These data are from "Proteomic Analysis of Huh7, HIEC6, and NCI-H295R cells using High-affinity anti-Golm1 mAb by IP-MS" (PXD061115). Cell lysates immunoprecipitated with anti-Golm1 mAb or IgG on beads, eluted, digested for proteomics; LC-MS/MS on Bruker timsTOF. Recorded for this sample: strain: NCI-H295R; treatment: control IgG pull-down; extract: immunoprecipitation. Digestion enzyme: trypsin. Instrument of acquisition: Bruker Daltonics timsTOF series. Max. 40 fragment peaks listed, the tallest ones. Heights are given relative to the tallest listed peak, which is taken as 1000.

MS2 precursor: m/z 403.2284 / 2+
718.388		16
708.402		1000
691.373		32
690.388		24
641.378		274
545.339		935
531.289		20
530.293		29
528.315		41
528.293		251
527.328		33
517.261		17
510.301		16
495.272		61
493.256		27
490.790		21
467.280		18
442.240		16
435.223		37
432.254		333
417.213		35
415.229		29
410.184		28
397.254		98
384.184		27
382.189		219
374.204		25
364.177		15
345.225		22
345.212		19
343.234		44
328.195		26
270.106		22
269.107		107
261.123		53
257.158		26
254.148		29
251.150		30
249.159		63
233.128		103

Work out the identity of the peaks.
y_3 +AVR 345.23, y_4 +S 432.25, y_5 +L 545.34, y_6 +Y 708.40, b_2 +PY 261.12, b_3 +L 374.20, y_2-NH3 257.16, y_3-NH3 328.20, y_4-NH3 415.23, y_5-H2O 527.33, y_5-NH3 528.32, y_6-H2O 690.39, y_6-NH3 691.37, a_2 233.13, internal-YLSA 435.22

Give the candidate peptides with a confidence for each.
PYLSAVR, probability 0.98

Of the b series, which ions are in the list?
b2 and b3.

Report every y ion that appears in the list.
y3, y4, y5 and y6.